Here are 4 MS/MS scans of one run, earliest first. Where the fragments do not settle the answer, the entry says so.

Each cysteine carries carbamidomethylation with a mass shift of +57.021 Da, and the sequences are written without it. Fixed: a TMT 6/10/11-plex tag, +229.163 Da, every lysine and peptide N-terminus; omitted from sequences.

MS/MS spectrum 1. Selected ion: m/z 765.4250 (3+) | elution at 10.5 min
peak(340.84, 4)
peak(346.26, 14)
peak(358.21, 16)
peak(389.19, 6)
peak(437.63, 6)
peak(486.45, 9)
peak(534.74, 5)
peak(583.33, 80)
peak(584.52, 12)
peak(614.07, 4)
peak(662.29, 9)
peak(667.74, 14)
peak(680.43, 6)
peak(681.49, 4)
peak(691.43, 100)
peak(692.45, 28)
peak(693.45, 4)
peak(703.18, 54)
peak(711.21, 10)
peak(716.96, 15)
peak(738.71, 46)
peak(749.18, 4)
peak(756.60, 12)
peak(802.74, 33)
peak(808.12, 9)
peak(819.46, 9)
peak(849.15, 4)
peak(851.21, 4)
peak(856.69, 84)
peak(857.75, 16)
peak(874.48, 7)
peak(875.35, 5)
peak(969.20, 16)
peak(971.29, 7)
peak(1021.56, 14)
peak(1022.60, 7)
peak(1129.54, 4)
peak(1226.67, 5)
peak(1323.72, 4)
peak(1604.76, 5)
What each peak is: y7 (691.43); y7++ (346.26); y8 (819.46); y12 (1129.54); y13 (1226.67); y13++ (614.07); y14 (1323.72); y15++ (711.21); y17++ (808.12); y18++ (856.69); y20++ (969.20); b1 (358.21); b3 (583.33); b4 (680.43); b4++ (340.84); b5++ (389.19); b6 (874.48); b7++ (486.45); b11++ (667.74); b12++ (703.18); b13++ (738.71); b14++ (802.74); b15++ (851.21); y14++ or b4-H2O (662.29); b3 isotope (584.52); y7 isotope (692.45); b6 isotope (875.35)
Best candidate: QPQPPPPPPPAAAQPPPGAPR 0.90
Error: -0.1 ppm | Cleavages seen: 13 of 20 | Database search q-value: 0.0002 | Source protein: Striatin-interacting protein 1 (STRIP1, Q5VSL9) | Organism: Homo sapiens

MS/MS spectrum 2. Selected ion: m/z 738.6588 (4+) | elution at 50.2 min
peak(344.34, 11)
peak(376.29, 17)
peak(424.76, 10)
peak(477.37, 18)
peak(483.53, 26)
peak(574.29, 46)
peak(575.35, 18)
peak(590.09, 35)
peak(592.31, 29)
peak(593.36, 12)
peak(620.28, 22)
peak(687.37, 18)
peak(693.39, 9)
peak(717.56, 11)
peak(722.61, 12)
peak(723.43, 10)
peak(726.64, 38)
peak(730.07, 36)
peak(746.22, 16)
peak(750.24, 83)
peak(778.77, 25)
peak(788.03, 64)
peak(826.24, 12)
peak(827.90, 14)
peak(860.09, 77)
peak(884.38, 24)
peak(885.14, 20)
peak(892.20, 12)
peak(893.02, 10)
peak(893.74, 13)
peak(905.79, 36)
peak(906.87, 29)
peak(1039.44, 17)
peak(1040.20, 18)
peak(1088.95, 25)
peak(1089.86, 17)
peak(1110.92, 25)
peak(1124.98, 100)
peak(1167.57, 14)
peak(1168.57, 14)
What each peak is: y20+++ (717.56); b5 (687.37); b13++ (778.77); b2 or b5++ (344.34); y7 or b12++ (730.07)
Best candidate: GGMIVDPLRSGFPRALIDPSSGLPNR 0.35; else something else 0.65

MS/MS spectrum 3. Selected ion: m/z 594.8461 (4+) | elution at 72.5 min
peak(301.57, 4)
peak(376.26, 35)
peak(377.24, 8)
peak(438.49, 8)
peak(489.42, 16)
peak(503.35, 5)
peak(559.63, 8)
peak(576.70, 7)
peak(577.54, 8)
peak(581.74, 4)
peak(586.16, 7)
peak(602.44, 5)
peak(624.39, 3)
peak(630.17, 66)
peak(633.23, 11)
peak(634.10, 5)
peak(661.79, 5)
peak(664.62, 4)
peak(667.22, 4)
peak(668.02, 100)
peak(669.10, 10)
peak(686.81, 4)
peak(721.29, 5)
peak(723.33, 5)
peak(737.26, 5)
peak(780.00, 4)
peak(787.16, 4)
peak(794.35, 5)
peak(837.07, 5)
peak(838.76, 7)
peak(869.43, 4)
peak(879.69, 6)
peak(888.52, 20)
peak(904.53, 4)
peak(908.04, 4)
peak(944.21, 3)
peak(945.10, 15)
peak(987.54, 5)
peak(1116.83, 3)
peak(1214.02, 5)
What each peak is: y1 (376.26); y2 (489.42); y3 (602.44); b8++ (576.70); b7-H2O (987.54); b9-H2O++ (624.39); b9++ or b4 (633.23)
Best candidate: FGAQNEEM[Oxidation]LPSILVLLK 0.90
Error: +0.5 ppm | Cleavages seen: 4 of 16 | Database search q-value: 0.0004 | Source protein: Coatomer subunit gamma-1 (COPG1, Q9Y678) | Organism: Homo sapiens

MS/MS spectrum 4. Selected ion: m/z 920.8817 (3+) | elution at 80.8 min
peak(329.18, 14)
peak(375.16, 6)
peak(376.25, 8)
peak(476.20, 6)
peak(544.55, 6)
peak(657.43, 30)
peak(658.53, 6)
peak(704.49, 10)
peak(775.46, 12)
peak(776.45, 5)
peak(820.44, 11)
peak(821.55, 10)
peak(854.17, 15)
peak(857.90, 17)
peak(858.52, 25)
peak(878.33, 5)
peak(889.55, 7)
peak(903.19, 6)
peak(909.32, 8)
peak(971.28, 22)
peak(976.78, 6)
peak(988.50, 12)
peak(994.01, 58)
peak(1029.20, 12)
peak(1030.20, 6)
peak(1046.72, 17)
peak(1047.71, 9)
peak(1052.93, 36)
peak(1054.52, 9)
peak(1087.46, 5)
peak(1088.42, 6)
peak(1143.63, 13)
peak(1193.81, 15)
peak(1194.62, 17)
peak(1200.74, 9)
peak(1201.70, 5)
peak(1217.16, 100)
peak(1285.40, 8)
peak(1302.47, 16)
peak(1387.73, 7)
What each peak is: y1 (376.25); y4 (657.43); y5 (820.44); y7 (1046.72); y12++ (854.17); y19++ (1217.16); b1 (329.18); b8 (1054.52); b13++ (857.90); b15++ (971.28); b16++ (1052.93); y8-H2O (1143.63); y4 isotope (658.53); y7 isotope (1047.71)
Best candidate: VPISLSIDRLEFDLLYPAIK 0.90
Error: -0.4 ppm | Cleavages seen: 6 of 19 | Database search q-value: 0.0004 | Source protein: BPI fold-containing family B member 1 (BPIFB1, Q8TDL5) | Organism: Homo sapiens

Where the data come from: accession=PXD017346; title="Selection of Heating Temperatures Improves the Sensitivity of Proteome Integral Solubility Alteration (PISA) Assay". The biological material was derived from Homo sapiens. Conditions of this sample: material: cell line lysate. The sample was digested using trypsin. Recorded with CID fragmentation (instrument: Orbitrap Fusion). Fragment masses are of low resolution, good to about 0.5 m/z.